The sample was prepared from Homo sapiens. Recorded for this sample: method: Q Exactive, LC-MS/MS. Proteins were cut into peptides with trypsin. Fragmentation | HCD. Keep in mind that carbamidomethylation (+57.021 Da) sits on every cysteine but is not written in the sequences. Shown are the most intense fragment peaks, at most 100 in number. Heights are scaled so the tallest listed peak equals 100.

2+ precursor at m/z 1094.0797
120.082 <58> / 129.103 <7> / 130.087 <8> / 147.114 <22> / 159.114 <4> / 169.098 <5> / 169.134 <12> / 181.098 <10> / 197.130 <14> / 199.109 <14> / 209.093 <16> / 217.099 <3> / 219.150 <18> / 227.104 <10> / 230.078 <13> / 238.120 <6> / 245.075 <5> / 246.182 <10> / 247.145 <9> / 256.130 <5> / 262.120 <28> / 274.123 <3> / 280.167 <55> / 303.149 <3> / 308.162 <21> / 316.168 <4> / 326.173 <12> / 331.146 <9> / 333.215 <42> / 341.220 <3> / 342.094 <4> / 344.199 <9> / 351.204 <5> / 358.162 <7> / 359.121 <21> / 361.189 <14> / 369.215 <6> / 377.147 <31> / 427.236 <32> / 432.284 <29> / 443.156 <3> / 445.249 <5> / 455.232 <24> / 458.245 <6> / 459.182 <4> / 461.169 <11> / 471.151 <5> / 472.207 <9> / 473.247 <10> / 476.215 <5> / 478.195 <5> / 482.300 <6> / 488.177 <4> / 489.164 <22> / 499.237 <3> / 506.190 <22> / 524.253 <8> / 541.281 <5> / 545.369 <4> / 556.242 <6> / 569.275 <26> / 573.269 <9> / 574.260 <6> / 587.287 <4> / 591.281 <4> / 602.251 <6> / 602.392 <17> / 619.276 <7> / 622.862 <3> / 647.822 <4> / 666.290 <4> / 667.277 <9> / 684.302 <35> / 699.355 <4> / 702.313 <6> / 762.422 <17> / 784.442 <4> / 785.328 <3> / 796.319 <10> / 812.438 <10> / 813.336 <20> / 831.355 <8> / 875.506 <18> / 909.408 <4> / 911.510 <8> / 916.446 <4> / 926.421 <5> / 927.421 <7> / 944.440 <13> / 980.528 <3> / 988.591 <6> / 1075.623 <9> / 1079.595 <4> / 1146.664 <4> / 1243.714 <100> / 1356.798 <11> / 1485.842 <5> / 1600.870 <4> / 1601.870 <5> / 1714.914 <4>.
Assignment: EPVFNDELPASILCGIVSVK (confidence 0.99)
Chemical formula: C98H159N23O31S
Calculated monoisotopic mass: 2186.1293 Da
Matched intensity: 73%
Protein's organism: Homo sapiens
Measured neutral mass: 2186.145 Da
Order not shown by the fragments: E1-P2
Fragment annotation: 147.114 = y1, 246.182 = y2, 333.215 = y3, 432.284 = y4, 545.369 = y5, 602.392 = y6, 762.422 = y7, 875.506 = y8, 988.591 = y9, 1075.623 = y10, 1146.664 = y11, 1243.714 = y12, 1356.798 = y13, 1485.842 = y14, 1600.870 = y15, 1714.914 = y16, 227.104 = b2, 326.173 = b3, 473.247 = b4, 587.287 = b5, 702.313 = b6, 831.355 = b7, 944.440 = b8, 129.103 = y1-H2O, 130.087 = y1-NH3, 209.093 = b2-H2O, 308.162 = b3-H2O, 455.232 = b4-H2O, 569.275 = b5-H2O, 684.302 = b6-H2O, 926.421 = b8-H2O, 927.421 = b8-NH3, 199.109 = a2, 445.249 = a4, 916.446 = a8, 169.098 = internal PA, 169.134 = internal PV-CO, 197.130 = internal PV, 219.150 = internal VF-CO, 230.078 = internal ND, 238.120 = internal PAS-H2O, 247.145 = internal VF, 256.130 = internal PAS, 262.120 = internal FN, 274.123 = internal LC, 331.146 = internal LCG, 344.199 = internal PVF, 358.162 = internal DEL, 359.121 = internal NDE, 361.189 = internal VFN, 369.215 = internal LPAS, 377.147 = internal FND, 458.245 = internal PVFN, 472.207 = internal NDEL, 476.215 = internal VFND, 482.300 = internal PASIL, 506.190 = internal FNDE, 573.269 = internal PVFND, 120.082 = imm F, 1601.870 = y15 M+1